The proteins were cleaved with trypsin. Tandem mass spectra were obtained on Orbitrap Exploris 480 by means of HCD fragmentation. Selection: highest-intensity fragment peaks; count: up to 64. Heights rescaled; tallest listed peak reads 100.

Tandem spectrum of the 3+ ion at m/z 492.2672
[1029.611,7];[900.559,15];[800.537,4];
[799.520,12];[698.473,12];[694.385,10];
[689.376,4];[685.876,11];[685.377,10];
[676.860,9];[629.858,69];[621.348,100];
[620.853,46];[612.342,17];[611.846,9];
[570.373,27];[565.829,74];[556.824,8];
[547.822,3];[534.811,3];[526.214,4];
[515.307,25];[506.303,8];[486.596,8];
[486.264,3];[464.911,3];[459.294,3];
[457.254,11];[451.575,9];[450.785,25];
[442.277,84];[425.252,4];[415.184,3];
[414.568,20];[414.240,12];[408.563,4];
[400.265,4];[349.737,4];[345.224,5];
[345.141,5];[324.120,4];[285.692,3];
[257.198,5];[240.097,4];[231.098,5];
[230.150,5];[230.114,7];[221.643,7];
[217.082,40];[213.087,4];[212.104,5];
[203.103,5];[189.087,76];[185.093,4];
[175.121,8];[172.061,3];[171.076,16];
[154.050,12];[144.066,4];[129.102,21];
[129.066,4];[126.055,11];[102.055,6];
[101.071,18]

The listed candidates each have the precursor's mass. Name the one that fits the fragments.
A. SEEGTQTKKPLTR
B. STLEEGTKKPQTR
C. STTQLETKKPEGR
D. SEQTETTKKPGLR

D
Looking at matched b and y ions, we get 4 for A, 3 for B, 3 for C and 19 for D.

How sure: 99%
Matched peaks: immonium Q (101.071), immonium E (102.055), y(1) (175.121), TT-H2O internal (185.093), a(2) (189.087), TT internal (203.103), QT-H2O internal (212.104), TE-H2O internal (213.087), b(2) (217.082), y(4)++ (221.643), QT internal (230.114), TK internal (230.150), TE internal (231.098), KK internal (257.198), y(5)++ (285.692), b(3) (345.141), y(3) (345.224), y(6)++ (349.737), y(7)++ (400.265), y(4)-NH3 (425.252), y(4) (442.277), y(8)++ (450.785), TTKK internal (459.294), prec-H2O+++ (486.264), prec-NH3+++ (486.596), y(9)-H2O++ (506.303), y(9)++ (515.307), y(10)-H2O++ (556.824), y(10)++ (565.829), y(5) (570.373), y(11)-H2O++ (620.853), y(11)-NH3++ (621.348), y(11)++ (629.858), y(12)-H2O++ (685.377), y(12)-NH3++ (685.876), y(12)++ (694.385), y(6) (698.473), y(7) (799.520), y(8) (900.559), y(9) (1029.611)